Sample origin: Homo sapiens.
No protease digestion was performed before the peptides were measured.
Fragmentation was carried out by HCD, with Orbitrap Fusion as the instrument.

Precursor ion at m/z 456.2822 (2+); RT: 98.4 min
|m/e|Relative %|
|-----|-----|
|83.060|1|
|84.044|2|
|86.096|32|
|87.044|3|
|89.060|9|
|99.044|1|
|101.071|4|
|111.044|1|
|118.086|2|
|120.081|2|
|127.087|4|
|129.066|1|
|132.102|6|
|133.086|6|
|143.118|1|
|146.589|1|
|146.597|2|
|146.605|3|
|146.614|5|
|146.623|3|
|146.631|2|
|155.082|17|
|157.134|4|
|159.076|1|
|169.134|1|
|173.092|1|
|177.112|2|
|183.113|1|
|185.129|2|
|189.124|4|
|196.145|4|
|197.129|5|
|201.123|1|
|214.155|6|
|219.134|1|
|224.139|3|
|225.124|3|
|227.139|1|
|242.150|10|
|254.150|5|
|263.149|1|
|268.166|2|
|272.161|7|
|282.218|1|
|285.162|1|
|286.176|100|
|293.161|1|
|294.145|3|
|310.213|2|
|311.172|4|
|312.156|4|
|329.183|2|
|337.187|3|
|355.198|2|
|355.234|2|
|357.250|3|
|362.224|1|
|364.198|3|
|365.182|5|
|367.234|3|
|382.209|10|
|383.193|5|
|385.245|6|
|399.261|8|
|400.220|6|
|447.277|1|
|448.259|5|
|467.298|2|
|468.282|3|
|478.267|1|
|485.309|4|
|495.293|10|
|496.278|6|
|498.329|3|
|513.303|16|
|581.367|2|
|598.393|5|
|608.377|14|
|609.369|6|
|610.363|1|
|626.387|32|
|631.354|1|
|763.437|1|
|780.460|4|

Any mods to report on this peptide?
No.

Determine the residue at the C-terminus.
Leucine or isoleucine, written L/I.

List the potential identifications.
QLSAILPGL
Confidence: 0.99

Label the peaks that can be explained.
- 132.102: y1
- 189.124: y2
- 286.176: y3
- 399.261: y4
- 242.150: b2
- 329.183: b3
- 400.220: b4
- 513.303: b5
- 626.387: b6
- 780.460: b8
- 268.166: y3-H2O
- 224.139: b2-H2O
- 225.124: b2-NH3
- 311.172: b3-H2O
- 312.156: b3-NH3
- 382.209: b4-H2O
- 383.193: b4-NH3
- 495.293: b5-H2O
- 496.278: b5-NH3
- 608.377: b6-H2O
- 763.437: b8-NH3
- 101.071: a1
- 214.155: a2
- 485.309: a5
- 598.393: a6
- 447.277: prec-H2O++
- 127.087: internal PG-CO
- 155.082: internal PG
- 157.134: internal AI-CO
- 159.076: internal SA
- 183.113: internal LS-H2O
- 185.129: internal AI
- 201.123: internal LS
- 254.150: internal LSA-H2O
- 272.161: internal LSA
- 385.245: internal LSAI
- 84.044: Imm-Q-NH3
- 86.096: Imm-L/I